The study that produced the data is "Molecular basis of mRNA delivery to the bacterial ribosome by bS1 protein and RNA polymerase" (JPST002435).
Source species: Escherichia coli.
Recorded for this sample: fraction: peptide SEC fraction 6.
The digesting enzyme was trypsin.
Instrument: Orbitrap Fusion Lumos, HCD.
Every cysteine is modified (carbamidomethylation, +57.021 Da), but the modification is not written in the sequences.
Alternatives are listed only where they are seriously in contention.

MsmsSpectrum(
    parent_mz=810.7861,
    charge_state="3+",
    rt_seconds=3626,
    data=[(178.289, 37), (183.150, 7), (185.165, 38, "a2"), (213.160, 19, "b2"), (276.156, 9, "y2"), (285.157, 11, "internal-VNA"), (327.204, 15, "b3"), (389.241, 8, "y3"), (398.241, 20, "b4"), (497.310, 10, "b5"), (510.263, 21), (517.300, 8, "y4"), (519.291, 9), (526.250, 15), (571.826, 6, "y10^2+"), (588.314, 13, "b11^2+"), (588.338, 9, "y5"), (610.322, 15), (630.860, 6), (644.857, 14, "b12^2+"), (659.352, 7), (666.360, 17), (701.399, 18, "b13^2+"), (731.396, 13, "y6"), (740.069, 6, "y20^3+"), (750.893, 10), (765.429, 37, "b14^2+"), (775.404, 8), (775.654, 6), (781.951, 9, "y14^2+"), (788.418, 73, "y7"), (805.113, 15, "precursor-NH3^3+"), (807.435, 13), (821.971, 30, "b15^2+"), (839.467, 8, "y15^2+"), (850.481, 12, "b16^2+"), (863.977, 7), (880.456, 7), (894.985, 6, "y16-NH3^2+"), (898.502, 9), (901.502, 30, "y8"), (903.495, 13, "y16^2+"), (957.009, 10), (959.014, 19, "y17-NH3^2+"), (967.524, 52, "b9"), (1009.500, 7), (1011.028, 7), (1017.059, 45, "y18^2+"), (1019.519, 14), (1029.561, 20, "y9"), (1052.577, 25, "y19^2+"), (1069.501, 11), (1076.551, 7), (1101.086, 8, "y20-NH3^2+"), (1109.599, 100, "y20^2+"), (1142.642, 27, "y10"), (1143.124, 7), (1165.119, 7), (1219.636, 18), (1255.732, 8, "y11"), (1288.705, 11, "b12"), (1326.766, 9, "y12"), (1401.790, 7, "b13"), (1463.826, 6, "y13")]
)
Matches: {"LVNAVQQDVHAILQLGE(+14.02)AQIEK": 0.90}
PTMs: methylation on E17 | Formula: C107H180N30O34 | Mass error: +3.6 ppm | Species: Escherichia coli | Neutral mass: 2429.336 Da | Order not fixed by the main ion series: L1-V2, E21-K22